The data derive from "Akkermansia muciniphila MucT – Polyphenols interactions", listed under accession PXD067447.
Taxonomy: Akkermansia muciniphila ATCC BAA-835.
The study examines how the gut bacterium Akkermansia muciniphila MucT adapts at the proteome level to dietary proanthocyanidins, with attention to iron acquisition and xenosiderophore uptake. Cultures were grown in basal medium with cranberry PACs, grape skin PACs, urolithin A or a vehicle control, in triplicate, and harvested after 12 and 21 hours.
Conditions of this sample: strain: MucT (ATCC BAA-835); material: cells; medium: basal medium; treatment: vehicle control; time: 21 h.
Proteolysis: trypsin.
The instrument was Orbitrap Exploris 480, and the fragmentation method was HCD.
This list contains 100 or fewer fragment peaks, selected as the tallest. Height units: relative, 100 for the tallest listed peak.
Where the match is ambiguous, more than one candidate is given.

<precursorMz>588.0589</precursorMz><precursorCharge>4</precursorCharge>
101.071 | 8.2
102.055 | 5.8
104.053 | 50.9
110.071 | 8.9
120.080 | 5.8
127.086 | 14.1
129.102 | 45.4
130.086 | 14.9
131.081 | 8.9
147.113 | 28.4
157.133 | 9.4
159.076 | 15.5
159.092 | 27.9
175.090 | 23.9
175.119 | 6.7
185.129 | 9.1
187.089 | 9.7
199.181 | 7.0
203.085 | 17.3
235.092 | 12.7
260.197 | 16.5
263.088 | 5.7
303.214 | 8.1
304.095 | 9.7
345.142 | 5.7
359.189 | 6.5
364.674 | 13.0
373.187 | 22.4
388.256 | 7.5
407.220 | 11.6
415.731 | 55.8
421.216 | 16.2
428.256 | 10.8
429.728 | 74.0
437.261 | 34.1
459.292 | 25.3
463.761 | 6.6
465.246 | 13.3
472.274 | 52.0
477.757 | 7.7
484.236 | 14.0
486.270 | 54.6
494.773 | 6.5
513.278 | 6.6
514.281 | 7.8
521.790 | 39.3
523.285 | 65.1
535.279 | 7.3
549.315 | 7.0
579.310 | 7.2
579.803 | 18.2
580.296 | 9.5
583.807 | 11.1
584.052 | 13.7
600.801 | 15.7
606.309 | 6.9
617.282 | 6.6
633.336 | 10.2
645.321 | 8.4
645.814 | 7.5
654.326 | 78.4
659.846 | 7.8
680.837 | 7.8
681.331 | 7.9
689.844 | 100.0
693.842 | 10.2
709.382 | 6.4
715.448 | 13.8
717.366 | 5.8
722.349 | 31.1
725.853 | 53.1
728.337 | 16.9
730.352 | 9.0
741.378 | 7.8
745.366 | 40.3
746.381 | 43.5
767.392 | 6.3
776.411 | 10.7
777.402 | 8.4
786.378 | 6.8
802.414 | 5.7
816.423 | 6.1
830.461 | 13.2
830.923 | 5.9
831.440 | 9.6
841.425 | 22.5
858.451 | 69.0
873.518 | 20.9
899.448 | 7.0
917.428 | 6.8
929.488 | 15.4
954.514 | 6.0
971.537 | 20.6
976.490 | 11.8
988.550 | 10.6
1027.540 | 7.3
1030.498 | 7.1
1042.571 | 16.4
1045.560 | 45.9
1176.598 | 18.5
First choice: KARMEELLAMMGDGTQKAQLK
Estimated confidence: 0.99
Molecular formula: C98H173N29O31S3 | Monoisotopic mass: 2348.2014 Da | Protein match: Translation initiation factor IF-2 (infB, B2UQQ3) | Species: Akkermansia muciniphila | Measured neutral mass: 2348.206 Da | Order not shown by the fragments: K1-A2, R3-E6, G14-T15, Q16-K17
Annotation: y13^2 689.844; y12^2 654.326; b7^2 429.728; b7 858.451; y10^2 523.285; b8^2 486.270; imm(M) 104.053; y10 1045.560; y1-H2O 129.102; y14^2 746.381; b6 745.366; b9^2 521.790; y8^2 437.261; y1 147.113; y4 459.292; internal-AM-CO 175.090; b7-NH3 841.425; b6^2 373.187; y8 873.518; b8 971.537; y11 1176.598; y11-H2O^2 579.803; internal-AM 203.085; b6-NH3 728.337; y2 260.197; b9 1042.571; b7-NH3^2 421.216; internal-GT 159.076; y1-NH3 130.086; y6 715.448; a7 830.461; b6-NH3^2 364.674; internal-MM-CO 235.092; y8-H2O^2 428.256; y9 988.550; internal-MGD 304.095; y11-NH3^2 580.296; internal-LA-CO 157.133; internal-LA 185.129; internal-GT-CO 131.081; y12-H2O^2 645.321; imm(Q) 101.071; y10-H2O^2 514.281; y13-H2O^2 680.837; b8-NH3^2 477.757; y12-NH3^2 645.814; y3 388.256; b9-NH3^2 513.278; internal-ARM 359.189; y9^2 494.773; b8-NH3 954.514; y19^3 717.366; imm(E) 102.055; internal-MM 263.088